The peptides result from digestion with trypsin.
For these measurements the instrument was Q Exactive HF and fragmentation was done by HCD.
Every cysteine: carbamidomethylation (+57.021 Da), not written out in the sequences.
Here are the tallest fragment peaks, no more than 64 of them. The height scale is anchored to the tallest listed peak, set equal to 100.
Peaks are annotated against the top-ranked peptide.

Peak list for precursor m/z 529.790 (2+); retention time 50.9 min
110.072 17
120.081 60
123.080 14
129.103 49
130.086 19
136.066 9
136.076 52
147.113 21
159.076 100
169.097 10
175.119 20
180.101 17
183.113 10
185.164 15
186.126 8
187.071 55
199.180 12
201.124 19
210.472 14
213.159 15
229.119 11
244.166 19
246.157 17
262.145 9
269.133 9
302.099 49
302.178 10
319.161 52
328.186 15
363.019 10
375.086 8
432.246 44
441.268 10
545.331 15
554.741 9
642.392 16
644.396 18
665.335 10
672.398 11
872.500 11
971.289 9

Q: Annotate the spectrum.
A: y1-H2O+ = 129.103, y1-NH3+ = 130.086, y1+ = 147.113, a2+ = 159.076, internal-IV-CO = 185.164, b2+ = 187.071, internal-DI-CO = 201.124, internal-IV = 213.159, internal-DI = 229.119, b3+ = 302.099, y3+ = 319.161, internal-DIV = 328.186, y4+ = 432.246, internal-DIVL = 441.268, y5+ = 545.331, y6+ = 644.396

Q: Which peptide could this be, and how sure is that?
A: DADIVLIGDK [secure]

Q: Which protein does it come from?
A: ATP synthase subunit gamma, mitochondrial (PHATRDRAFT_18398, B7FTE2), residues 129 to 138.

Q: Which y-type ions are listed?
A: y1, y3, y4, y5 and y6.

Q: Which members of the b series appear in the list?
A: b2 and b3.